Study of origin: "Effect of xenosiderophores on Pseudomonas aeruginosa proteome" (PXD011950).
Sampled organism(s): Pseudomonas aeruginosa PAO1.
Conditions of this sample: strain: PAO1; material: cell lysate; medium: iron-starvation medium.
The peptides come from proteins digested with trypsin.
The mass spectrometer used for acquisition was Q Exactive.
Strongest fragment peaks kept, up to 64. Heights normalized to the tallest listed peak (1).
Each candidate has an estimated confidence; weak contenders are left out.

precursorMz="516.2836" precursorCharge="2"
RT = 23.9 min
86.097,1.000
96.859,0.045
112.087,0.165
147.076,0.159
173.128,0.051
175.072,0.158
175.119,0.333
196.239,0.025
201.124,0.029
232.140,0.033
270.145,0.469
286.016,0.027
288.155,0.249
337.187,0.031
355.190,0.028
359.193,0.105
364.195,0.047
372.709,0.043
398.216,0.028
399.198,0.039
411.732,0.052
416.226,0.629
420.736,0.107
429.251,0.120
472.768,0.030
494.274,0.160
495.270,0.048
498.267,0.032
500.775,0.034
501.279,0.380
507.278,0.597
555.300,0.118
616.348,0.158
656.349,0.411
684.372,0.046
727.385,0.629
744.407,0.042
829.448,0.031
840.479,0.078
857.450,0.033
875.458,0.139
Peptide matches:
1) SSIATRPSGR, probability 99%
PTMs: none
Precursor error: +0.7 ppm
Cleavages seen: 7 of 9
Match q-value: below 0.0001
Protein: Putative hydro-lyase PA2116 (PA2116, Q9I1Z9)
Taxon: Pseudomonas aeruginosa
Order not shown by the fragments: T5-R6, P7-S8
Ion assignments: [(86.097, "Imm-L/I"), (112.087, "Imm-R-NH3"), (147.076, "a2+"), (173.128, "internal SI-CO"), (175.072, "b2+"), (175.119, "y1+"), (201.124, "internal SI"), (232.140, "y2+"), (270.145, "b3-H2O+"), (288.155, "b3+"), (337.187, "y6++"), (359.193, "b4+"), (364.195, "y7-NH3++"), (372.709, "y7++"), (398.216, "y4-H2O+"), (399.198, "y4-NH3+"), (416.226, "y4+"), (420.736, "y8-NH3++"), (429.251, "y8++"), (472.768, "y9++"), (507.278, "p-H2O++"), (555.300, "y5-NH3+"), (616.348, "b6+"), (656.349, "y6-NH3+"), (727.385, "y7-NH3+"), (744.407, "y7+"), (829.448, "a9+"), (857.450, "b9+")]